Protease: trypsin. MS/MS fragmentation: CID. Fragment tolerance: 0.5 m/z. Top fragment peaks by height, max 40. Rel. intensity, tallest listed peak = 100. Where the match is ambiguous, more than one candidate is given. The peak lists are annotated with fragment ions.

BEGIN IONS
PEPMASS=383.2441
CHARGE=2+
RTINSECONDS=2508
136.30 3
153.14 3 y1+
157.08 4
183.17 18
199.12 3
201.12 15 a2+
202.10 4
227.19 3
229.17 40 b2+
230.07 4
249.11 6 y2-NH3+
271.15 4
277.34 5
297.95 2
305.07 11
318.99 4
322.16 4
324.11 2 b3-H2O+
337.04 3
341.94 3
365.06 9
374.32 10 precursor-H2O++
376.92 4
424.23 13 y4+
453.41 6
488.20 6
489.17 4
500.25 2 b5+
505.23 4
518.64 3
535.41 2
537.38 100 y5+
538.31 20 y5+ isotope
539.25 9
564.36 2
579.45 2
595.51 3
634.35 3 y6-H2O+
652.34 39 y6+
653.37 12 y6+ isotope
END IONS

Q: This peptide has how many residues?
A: A total of 7 residues.

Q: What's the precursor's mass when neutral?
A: The m/z less the proton mass (1.00728), all multiplied by 2, is 764.474 Da.

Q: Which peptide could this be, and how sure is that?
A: IDLSAIK[+6.0201] - 0.98

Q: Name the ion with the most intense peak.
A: That peak, m/z 537.38, is y5+: the last 5 residues (LSAIK), charge 1+.

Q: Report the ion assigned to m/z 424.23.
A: The peak at m/z 424.23 is the ion y4+, which here means the last 4 residues (SAIK), charge 1+.

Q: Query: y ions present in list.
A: y1, y4, y5 and y6.

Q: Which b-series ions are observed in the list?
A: b2 and b5.